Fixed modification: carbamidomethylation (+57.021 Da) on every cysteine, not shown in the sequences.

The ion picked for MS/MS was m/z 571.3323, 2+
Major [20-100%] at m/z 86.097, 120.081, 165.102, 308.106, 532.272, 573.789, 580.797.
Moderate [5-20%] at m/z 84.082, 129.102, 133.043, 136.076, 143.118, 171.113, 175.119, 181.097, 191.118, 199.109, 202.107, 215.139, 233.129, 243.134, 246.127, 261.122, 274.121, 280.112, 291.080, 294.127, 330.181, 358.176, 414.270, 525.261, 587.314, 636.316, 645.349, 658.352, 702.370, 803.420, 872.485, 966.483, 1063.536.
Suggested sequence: AVVTLAESVPR (90%)
Modifications: none
Elemental formula: C50H88N14O16
Bonds covered: 5 of 10
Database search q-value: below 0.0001
Protein: Similar to oral cancer overexpressed 1 (Esi_0006_0022, D8LQC5)
Location: 81-91
Species: Ectocarpus siliculosus
Measured neutral mass: 1140.650 Da
Explained peaks:
L/I immonium 86.097
a2 143.118
b2 171.113
y1 175.119
y5 587.314
y6 658.352
y8 872.485

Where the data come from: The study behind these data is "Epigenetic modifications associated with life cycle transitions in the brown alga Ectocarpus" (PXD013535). organism=Ectocarpus siliculosus. Conditions of this sample: strain: Ec32; material: histones from isolated nuclei; extract: acid-extracted histones, SDS-PAGE gel band, protease digest. Proteolysis was carried out with trypsin. Spectra were recorded on Q Exactive HF-X using HCD fragmentation.